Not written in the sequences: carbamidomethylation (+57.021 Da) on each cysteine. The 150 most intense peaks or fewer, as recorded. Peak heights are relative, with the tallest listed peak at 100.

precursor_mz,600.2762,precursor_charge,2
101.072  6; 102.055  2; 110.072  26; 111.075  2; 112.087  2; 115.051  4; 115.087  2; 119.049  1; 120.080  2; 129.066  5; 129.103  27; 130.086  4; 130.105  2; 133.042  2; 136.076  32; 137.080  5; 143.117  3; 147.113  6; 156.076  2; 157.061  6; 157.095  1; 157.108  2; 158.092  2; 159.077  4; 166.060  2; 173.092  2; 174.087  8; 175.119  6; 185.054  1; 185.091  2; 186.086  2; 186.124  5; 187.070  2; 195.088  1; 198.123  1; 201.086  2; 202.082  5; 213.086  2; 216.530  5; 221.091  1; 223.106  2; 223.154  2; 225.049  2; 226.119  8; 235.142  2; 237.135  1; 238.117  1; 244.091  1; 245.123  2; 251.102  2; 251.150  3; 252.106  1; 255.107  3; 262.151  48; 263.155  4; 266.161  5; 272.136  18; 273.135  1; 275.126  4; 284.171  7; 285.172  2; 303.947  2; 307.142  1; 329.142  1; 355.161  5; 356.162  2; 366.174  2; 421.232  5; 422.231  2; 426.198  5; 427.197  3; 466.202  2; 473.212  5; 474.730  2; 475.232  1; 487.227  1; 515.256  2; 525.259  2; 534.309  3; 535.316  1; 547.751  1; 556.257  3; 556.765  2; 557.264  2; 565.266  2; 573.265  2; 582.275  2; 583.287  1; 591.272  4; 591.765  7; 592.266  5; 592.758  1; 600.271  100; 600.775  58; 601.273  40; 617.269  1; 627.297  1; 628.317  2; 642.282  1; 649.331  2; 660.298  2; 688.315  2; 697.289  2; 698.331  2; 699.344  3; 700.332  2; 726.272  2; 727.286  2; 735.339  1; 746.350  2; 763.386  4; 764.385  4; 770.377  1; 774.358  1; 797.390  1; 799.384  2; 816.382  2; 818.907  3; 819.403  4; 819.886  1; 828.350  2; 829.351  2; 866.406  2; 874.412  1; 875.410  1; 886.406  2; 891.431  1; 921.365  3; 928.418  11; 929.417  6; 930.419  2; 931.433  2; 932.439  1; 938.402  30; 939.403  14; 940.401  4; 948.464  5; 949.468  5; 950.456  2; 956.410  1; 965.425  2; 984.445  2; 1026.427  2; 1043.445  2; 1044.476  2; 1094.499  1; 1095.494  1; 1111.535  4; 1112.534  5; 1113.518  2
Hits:
1) RDPYSFGDSR (prob. 0.90)
Formula: C51H74N16O18 | Monoisotopic mass: 1198.5367 Da | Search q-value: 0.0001 | Taxon: Mus musculus
What each peak is:
y2 262.151
imm Y 136.076
b8 938.402
b2 272.136
b8 iso1 939.403
y8 928.418
precursor-NH3 2+ 591.765
y1 175.119
y8 iso1 929.417
precursor-NH3 2+ iso1 592.266
imm Y iso1 137.080
precursor-H2O 2+ 591.272
y2 iso1 263.155
b8 iso2 940.401
b2-NH3 255.107
y2-NH3 245.123
y1-H2O 157.108
y9 1043.445
imm F 120.080
y9-NH3 1026.427
y1-NH3 158.092
y8 iso2 930.419
imm R-NH3 112.087

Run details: Species: Mus musculus. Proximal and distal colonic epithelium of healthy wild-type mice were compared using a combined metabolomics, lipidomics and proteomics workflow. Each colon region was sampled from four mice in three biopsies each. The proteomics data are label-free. The peptides come from proteins digested with trypsin. Mass spectrometer Q Exactive HF-X, fragmentation HCD.